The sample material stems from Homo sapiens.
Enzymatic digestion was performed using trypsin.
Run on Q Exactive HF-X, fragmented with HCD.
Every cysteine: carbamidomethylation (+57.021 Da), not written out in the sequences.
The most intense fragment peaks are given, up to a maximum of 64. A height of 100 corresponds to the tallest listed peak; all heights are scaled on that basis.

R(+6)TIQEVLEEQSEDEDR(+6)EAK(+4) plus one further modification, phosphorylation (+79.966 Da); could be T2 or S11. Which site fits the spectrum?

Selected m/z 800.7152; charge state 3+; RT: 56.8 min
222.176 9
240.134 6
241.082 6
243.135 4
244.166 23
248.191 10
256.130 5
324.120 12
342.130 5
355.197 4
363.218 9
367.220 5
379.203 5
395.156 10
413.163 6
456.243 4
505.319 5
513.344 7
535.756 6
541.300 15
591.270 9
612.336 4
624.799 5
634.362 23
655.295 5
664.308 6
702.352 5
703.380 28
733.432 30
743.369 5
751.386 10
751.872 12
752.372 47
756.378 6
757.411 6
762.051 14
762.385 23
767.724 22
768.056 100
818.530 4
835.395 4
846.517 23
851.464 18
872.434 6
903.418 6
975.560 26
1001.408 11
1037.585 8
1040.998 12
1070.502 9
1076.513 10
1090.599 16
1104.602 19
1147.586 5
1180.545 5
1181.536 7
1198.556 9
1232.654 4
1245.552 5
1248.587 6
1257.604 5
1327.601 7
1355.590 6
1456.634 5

Site: S11. Peptide: R(+6)TIQEVLEEQS(ph)EDEDR(+6)EAK(+4). b5 at 634.362, b6 at 733.432 and b8 at 975.560: consistent with S11, not with T2.

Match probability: 99%
Annotated peaks: 768.056 (precursor-H3PO4^3+), 733.432 (b6), 975.560 (b8), 634.362 (b5), 846.517 (b7), 1104.602 (b9), 1040.998 (b17-H3PO4^2+), 1076.513 (b18-H3PO4^2+), 222.176 (y2), 1070.502 (y9-H3PO4), 1198.556 (y10-H3PO4), 1327.601 (y11-H3PO4), 513.344 (y4), 664.308 (y11-H3PO4^2+), 535.756 (y9-H3PO4^2+), 757.411 (y6), 872.434 (y7), 367.220 (b6^2+), 505.319 (b4), 1456.634 (y12-H3PO4), 1232.654 (b10), 243.135 (LE internal)